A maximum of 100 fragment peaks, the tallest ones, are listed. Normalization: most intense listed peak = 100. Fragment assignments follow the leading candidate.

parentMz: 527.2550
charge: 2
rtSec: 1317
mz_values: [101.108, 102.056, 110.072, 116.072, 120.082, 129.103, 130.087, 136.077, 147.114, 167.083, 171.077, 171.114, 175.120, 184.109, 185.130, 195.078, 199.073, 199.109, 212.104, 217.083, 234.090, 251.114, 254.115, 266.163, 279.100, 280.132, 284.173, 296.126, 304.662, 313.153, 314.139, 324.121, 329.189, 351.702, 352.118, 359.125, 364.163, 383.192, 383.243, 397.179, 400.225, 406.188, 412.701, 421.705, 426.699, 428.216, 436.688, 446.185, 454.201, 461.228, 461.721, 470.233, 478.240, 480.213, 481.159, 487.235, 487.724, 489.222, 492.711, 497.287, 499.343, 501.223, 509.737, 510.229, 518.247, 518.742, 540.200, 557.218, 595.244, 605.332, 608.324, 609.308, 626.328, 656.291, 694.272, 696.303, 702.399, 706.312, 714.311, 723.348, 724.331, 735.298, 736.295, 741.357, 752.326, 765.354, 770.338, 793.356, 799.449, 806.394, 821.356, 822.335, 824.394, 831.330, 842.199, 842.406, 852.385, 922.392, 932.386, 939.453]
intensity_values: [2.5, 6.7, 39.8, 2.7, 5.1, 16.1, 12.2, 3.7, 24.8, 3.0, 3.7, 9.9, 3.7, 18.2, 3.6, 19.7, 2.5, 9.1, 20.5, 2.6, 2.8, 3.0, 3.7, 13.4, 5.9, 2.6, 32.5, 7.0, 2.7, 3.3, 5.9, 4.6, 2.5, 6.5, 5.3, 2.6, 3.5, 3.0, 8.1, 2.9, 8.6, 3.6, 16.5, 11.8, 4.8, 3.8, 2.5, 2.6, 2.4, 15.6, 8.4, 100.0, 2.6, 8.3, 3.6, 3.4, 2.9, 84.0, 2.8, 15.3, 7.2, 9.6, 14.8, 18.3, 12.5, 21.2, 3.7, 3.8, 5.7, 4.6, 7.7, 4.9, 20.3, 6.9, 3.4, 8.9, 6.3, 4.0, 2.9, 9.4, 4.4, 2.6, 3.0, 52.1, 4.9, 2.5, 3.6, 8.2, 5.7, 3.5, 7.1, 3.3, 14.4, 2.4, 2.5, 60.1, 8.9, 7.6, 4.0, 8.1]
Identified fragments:
147.114  y1
284.173  y2
383.243  y3
497.287  y4
626.328  y5
741.357  y6
842.406  y7
421.705  y7(2+)
939.453  y8
470.233  y8(2+)
212.104  b2
313.153  b3
557.218  b5
770.338  b7
454.201  b8(2+)
129.103  y1-H2O
130.087  y1-NH3
266.163  y2-H2O
608.324  y5-H2O
609.308  y5-NH3
304.662  y5-H2O(2+)
723.348  y6-H2O
724.331  y6-NH3
824.394  y7-H2O
412.701  y7-H2O(2+)
461.228  y8-H2O(2+)
461.721  y8-NH3(2+)
195.078  b2-NH3
296.126  b3-NH3
540.200  b5-NH3
752.326  b7-H2O
184.109  a2
518.247  p-H2O(2+)
518.742  p-NH3(2+)
171.114  internal-PT-CO
199.073  internal-TD-H2O
199.109  internal-PT
217.083  internal-TD
314.139  internal-PTD
359.125  internal-DEN
656.291  internal-PTDENV
101.108  K immonium
102.056  E immonium
110.072  H immonium
Proposed sequence: NPTDENVHK
Chance of being right: 0.99
Competing matches: nothing close
Mods: none; Elemental formula: C43H68N14O17; Monoisotopic mass: 1052.4887 Da; Intensity explained: 65%; Bonds covered: 8 of 8; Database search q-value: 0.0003; Neutral mass: 1052.495 Da; Cleavage: one end was not made by the enzyme

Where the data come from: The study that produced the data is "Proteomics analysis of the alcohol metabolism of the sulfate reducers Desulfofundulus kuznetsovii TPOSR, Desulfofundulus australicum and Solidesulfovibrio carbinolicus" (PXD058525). Sample details: material: cells; genotype: wild type; treatment: electron donor: methanol; dose: 20 mM; medium: sulfate basal medium with cobalt and vitamin B12; time: mid-exponential phase. Peptides were generated by digestion with trypsin. Recorded with HCD fragmentation (instrument: Orbitrap Exploris 480).